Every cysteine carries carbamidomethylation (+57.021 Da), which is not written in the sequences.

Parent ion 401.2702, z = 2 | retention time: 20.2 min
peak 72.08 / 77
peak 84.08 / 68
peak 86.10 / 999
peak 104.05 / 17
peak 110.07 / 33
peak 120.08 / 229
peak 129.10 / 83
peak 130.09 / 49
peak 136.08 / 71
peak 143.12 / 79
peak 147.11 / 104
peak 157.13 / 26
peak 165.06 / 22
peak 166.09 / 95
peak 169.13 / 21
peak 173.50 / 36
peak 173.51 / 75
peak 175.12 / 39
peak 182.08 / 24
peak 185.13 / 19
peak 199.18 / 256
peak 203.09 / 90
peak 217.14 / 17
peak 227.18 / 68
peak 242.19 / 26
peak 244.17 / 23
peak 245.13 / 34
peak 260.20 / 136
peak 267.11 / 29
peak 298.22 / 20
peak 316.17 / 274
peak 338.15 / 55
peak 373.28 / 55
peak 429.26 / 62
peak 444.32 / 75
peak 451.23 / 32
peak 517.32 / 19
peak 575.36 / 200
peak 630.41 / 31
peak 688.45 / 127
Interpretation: ILMALLK
Confidence in the match: 99%
PTMs: none | Theoretical neutral mass: 800.5194 Da | Error: +8.1 ppm | Explained intensity: 74% | Organism: Saccharomyces cerevisiae | Precursor neutral mass: 800.526 Da | Order taken from the database: none
Peak identities: 86.10: imm. L/I, 316.17: LMA internal, 199.18: a2, 575.36: y5, 260.20: y2, 688.45: y6, 147.11: y1, 203.09: MA internal, 129.10: y1-H2O, 444.32: y4, 84.08: imm. K-NH3, 227.18: b2, 429.26: b4, 373.28: y3, 130.09: y1-NH3, 245.13: LM internal, 157.13: AL-CO internal, 242.19: y2-H2O, 298.22: ALL internal, 185.13: AL internal, 217.14: LM-CO internal, 104.05: imm. M

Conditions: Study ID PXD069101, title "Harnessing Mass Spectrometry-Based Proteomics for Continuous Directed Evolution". Biological source: Saccharomyces cerevisiae. Sample conditions: method: nano C18 LC, Orbitrap Fusion DDA, label-free. Proteolysis: trypsin. Tandem mass spectra were obtained by HCD.